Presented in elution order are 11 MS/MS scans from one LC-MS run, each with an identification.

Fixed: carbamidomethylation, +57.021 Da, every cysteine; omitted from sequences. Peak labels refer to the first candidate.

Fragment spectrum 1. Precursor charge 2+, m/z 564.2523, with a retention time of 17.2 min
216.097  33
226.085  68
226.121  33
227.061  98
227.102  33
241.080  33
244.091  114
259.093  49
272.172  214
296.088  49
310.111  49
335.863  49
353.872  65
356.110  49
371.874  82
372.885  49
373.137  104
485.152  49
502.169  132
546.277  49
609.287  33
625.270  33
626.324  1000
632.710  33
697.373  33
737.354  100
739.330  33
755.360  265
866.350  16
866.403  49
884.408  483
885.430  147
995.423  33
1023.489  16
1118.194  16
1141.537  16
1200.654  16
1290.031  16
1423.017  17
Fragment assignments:
216.10: a(2)
226.09: b(2)-H2O
227.10: int(EP)
241.08: int(EE-H2O)
244.09: b(2)
259.09: int(EE)
272.17: y(2)
356.11: b(3)-NH3
373.14: b(3)
485.15: b(4)-NH3
502.17: b(4)
626.32: y(5)
737.35: y(6)-H2O
755.36: y(6)
866.40: y(7)-H2O
884.41: y(7)
995.42: y(8)-NH3
What it could be:
1) DQEEPQEPR - confident
Matched intensity: 75% | Measured neutral mass: 1126.490 Da

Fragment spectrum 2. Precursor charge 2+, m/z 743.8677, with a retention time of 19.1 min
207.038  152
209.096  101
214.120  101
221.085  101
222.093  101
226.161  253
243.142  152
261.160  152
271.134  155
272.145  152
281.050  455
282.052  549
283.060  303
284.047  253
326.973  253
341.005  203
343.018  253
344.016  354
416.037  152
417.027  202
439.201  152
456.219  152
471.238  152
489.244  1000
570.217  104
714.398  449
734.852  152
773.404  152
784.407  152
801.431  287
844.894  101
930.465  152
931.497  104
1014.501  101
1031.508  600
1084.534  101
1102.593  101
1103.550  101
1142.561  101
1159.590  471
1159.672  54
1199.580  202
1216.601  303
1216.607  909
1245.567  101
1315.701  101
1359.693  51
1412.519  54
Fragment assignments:
214.12: int(NV)
243.14: a(3)
261.16: y(2)
439.20: b(6)-NH3
456.22: b(6)
471.24: y(4)-H2O
489.24: y(4)
714.40: y(6)
734.85: p-H2O++
784.41: y(7)-NH3
801.43: y(7)
930.47: y(8)
1014.50: y(9)-NH3
1031.51: y(9)
1084.53: y(10)-H2O
1142.56: y(11)-NH3
1159.59: y(11)
1199.58: y(12)-NH3
1216.60: y(12)
What it could be:
1) GNVGGATESPKPMNK - confident
Matched intensity: 45% | Measured neutral mass: 1485.721 Da

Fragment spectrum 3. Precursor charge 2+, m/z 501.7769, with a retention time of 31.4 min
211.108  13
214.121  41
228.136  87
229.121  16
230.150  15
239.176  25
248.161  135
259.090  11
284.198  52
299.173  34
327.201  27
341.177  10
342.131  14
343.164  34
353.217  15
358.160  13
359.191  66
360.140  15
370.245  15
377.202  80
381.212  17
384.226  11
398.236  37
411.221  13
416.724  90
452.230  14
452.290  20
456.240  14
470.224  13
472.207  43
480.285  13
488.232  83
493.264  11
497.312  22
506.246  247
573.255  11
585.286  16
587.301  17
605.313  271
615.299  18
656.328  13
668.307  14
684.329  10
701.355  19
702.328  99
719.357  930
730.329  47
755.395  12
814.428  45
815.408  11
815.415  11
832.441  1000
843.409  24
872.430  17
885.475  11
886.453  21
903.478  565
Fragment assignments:
214.12: int(NV)
228.14: int(IN)
230.15: y(2)-H2O
248.16: y(2)
284.20: b(3)
299.17: int(AIN)
327.20: int(INV)
342.13: int(EET-H2O)
343.16: int(NVE)
358.16: int(VEE)
359.19: y(3)-H2O
360.14: int(EET)
370.25: a(4)
377.20: y(3)
381.21: b(4)-NH3
398.24: b(4)
416.72: y(7)++
472.21: int(NVEE)
480.29: b(5)-NH3
488.23: y(4)-H2O
493.26: p-NH3++
497.31: b(5)
506.25: y(4)
587.30: y(5)-H2O
605.31: y(5)
702.33: y(6)-NH3
719.36: y(6)
755.40: b(7)
814.43: y(7)-H2O
815.42: y(7)-NH3
832.44: y(7)
885.48: y(8)-H2O
886.45: y(8)-NH3
903.48: y(8)
What it could be:
1) VAINVEETK - confident
Matched intensity: 92% | Measured neutral mass: 1001.539 Da

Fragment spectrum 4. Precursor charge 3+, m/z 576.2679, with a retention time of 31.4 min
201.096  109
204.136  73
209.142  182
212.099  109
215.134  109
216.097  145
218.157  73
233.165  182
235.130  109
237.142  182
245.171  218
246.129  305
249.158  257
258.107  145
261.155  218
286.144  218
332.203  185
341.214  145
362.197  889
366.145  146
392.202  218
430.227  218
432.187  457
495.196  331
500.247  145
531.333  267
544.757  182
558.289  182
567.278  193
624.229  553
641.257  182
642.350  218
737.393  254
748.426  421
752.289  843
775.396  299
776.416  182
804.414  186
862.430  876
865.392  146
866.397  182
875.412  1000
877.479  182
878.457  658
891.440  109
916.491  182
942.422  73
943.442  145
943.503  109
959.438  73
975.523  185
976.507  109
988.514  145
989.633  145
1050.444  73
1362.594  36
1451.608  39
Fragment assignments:
366.15: b(3)
495.20: b(4)
500.25: y(12)+++
531.33: y(4)
624.23: b(5)
642.35: y(5)-H2O
752.29: b(6)
775.40: y(6)
862.43: y(7)
975.52: y(8)
What it could be:
1) [+42.0106]-ADHEEQLSDEEKVR - fairly confident
Matched intensity: 28% | Measured neutral mass: 1725.782 Da

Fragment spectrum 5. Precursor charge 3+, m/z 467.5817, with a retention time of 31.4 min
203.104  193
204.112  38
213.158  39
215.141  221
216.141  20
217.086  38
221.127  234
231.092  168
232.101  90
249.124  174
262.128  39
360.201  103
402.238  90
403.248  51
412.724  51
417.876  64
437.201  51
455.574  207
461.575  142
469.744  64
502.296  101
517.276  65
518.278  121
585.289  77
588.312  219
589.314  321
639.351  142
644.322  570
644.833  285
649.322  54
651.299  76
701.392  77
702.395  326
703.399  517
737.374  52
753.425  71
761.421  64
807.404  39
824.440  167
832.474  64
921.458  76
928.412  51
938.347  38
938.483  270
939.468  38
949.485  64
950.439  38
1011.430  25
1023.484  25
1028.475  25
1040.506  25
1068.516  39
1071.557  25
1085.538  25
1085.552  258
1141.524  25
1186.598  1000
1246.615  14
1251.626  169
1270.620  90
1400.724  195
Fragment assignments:
203.10: int(TT)
215.14: b(2)
221.13: int(TF-CO)
249.12: int(TF)
412.72: y(7)++
461.58: p-H2O+++
469.74: y(8)++
502.30: y(4)
585.29: y(10)-NH3++
639.35: y(5)
644.32: y(11)++
807.40: y(7)-NH3
824.44: y(7)
921.46: y(8)-NH3
938.48: y(8)
1068.52: y(9)-NH3
1085.55: y(9)
1141.52: b(10)
1186.60: y(10)
1270.62: y(11)-NH3
1400.72: p
What it could be:
1) LTTFNANHNQLK - confident
Matched intensity: 52% | Measured neutral mass: 1399.723 Da

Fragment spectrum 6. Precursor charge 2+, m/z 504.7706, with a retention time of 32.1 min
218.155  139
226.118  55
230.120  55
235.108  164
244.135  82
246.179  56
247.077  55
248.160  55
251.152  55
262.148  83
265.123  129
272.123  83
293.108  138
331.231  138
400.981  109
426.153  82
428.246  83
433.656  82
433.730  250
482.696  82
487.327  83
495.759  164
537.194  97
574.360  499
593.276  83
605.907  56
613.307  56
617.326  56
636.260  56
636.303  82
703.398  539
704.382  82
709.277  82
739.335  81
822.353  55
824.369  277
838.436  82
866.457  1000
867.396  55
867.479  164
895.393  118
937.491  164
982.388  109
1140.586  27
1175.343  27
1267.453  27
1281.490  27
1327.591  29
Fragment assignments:
235.11: int(AY)
331.23: y(3)
433.73: y(8)++
487.33: y(5)
495.76: p-H2O++
574.36: y(6)
703.40: y(7)
866.46: y(8)
937.49: y(9)
What it could be:
1) AAYESGVLAK - confident
Matched intensity: 49% | Measured neutral mass: 1007.527 Da

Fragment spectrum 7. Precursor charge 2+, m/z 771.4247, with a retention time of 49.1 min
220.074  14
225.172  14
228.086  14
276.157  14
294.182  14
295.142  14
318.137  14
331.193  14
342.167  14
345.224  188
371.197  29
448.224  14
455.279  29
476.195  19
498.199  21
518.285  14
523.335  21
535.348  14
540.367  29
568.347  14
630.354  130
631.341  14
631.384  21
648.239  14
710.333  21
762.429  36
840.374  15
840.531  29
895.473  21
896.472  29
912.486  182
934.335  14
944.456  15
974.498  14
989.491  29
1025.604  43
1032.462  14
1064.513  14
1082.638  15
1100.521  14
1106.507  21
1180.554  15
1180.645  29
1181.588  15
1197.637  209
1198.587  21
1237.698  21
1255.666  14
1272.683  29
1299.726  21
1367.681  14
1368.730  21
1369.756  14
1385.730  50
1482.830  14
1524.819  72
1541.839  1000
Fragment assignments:
345.22: y(3)
455.28: b(4)
568.35: b(5)
630.35: y(6)
762.43: p-H2O++
895.47: b(8)-NH3
912.49: b(8)
974.50: y(9)
1197.64: b(11)
1368.73: y(13)-NH3
1385.73: y(13)
1541.84: p
What it could be:
1) RIANLQTDLGDGLR - fairly confident
Matched intensity: 68% | Measured neutral mass: 1540.835 Da

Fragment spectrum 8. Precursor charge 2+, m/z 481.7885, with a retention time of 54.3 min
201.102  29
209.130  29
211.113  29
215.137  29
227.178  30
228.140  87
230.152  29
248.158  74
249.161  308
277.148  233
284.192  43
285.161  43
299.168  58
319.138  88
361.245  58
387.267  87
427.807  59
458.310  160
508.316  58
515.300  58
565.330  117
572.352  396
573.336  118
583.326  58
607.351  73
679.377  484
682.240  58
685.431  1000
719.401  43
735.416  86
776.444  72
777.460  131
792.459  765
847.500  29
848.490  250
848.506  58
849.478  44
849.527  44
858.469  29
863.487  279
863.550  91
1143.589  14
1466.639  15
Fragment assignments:
230.15: y(2)-H2O
248.16: y(2)
284.19: b(3)
299.17: int(ALN)
319.14: int(NGF)
361.25: y(3)
508.32: y(4)
565.33: y(5)
679.38: y(6)
792.46: y(7)
863.49: y(8)
What it could be:
1) VALNGFLTK - confident
Matched intensity: 35% | Measured neutral mass: 961.562 Da

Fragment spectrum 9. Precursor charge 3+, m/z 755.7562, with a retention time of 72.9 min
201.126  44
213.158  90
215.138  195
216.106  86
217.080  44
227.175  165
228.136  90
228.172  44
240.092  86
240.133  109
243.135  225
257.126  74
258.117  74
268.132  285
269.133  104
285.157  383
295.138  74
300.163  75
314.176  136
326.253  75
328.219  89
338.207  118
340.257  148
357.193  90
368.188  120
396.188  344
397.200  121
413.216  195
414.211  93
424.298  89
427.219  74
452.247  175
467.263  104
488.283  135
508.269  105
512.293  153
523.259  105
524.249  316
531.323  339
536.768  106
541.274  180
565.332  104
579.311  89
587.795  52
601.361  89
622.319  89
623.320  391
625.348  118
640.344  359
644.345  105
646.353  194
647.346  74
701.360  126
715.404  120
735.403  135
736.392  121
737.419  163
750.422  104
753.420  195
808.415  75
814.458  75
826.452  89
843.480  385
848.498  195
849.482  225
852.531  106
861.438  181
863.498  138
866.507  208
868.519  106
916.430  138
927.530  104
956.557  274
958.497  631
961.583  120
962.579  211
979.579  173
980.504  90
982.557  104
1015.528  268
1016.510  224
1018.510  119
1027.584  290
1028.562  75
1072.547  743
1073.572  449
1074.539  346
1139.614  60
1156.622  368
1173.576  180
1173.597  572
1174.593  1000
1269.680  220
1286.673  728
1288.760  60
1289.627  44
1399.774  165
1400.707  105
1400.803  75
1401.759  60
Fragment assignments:
213.16: int(VL)
215.14: int(IT)
227.18: int(LL)
228.14: int(VQ)
228.17: int(VK)
257.13: int(QQ)
268.13: b(3)-NH3
285.16: b(3)
340.26: int(LLL)
396.19: b(4)-NH3
413.22: b(4)
508.27: y(9)++
523.26: b(5)-H2O
524.25: b(5)-NH3
531.32: y(4)
536.77: y(10)++
541.27: b(5)
622.32: b(6)-H2O
623.32: b(6)-NH3
640.34: b(6)
646.35: y(5)
735.40: b(7)-H2O
736.39: b(7)-NH3
753.42: b(7)
848.50: b(8)-H2O
849.48: b(8)-NH3
861.44: y(7)
866.51: b(8)
958.50: y(8)
961.58: b(9)-H2O
962.58: b(9)-NH3
979.58: b(9)
982.56: y(18)-NH3++
1015.53: y(9)
1072.55: y(10)
1173.58: y(11)
1286.67: y(12)
1399.77: y(13)
What it could be:
1) QGVQQVLLLITGGPSQDEVKR - confident
Matched intensity: 49% | Measured neutral mass: 2264.247 Da

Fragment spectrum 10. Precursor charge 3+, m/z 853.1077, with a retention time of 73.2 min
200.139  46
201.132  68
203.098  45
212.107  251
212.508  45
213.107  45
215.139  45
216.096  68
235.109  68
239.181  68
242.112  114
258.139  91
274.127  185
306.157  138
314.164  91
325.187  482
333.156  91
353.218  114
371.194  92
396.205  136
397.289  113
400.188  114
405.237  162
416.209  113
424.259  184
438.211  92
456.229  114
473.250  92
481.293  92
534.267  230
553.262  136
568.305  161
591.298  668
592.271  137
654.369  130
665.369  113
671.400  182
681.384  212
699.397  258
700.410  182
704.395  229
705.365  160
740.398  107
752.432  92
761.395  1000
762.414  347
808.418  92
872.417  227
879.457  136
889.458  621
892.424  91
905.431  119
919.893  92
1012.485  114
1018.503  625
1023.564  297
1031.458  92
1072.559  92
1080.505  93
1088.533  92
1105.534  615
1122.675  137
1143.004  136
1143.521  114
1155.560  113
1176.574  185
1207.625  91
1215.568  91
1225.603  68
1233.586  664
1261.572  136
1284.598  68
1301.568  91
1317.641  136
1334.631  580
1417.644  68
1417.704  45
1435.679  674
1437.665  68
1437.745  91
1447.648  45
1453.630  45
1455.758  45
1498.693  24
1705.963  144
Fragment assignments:
216.10: int(SQ)
306.16: y(2)
325.19: int(LPN)
353.22: b(4)-H2O
534.27: y(4)
553.26: y(10)++
568.31: b(6)-H2O
591.30: y(5)
681.38: b(7)-H2O
699.40: b(7)
761.40: y(7)
872.42: y(8)-NH3
889.46: y(8)
1018.50: y(9)
1023.56: b(10)
1105.53: y(10)
1176.57: y(11)
1215.57: y(12)-H2O
1233.59: y(12)
1334.63: y(13)
1435.68: y(14)
What it could be:
1) GLLSSQLPNLVTTGASEQGLGEVMR - fairly confident
Matched intensity: 54% | Measured neutral mass: 2556.301 Da

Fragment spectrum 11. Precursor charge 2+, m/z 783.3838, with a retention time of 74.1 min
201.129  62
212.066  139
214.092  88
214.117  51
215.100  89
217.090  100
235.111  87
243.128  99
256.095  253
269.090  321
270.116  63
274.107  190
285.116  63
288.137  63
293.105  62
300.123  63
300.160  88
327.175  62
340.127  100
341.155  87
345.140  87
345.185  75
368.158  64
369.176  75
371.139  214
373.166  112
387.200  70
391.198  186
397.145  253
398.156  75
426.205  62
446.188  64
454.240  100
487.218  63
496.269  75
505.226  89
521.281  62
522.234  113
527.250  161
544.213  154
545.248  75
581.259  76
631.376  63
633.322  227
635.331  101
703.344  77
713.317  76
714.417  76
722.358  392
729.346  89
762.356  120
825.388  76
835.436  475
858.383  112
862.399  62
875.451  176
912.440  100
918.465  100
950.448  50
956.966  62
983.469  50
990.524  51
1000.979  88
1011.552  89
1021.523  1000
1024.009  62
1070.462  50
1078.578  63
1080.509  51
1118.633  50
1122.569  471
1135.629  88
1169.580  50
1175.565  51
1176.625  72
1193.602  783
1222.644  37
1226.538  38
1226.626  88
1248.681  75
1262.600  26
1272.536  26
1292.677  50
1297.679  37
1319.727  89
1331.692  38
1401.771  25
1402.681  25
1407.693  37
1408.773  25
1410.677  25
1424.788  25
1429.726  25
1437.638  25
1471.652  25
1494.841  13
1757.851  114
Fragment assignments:
256.10: b(3)-H2O
274.11: b(3)
288.14: int(TW)
373.17: b(4)
391.20: y(3)
426.21: b(5)-H2O
522.23: y(4)
527.25: b(6)-H2O
545.25: b(6)
635.33: y(5)
713.32: b(7)-H2O
722.36: y(6)
835.44: y(7)
1021.52: y(8)
1122.57: y(9)
1175.57: b(11)
1193.60: y(10)
1262.60: b(12)
1292.68: y(11)
1407.69: y(12)
What it could be:
1) GTDVATWISIMSER - confident
Matched intensity: 43% | Measured neutral mass: 1564.753 Da

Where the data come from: Species: Oncorhynchus mykiss. Conditions of this sample: material: posterior intestinal mucosa; treatment: mock exposure (sterile tryptic soya broth); time: 3 days post exposure; extract: FASP tryptic digest. The proteins were cleaved with trypsin. Instrument | TripleTOF 5600.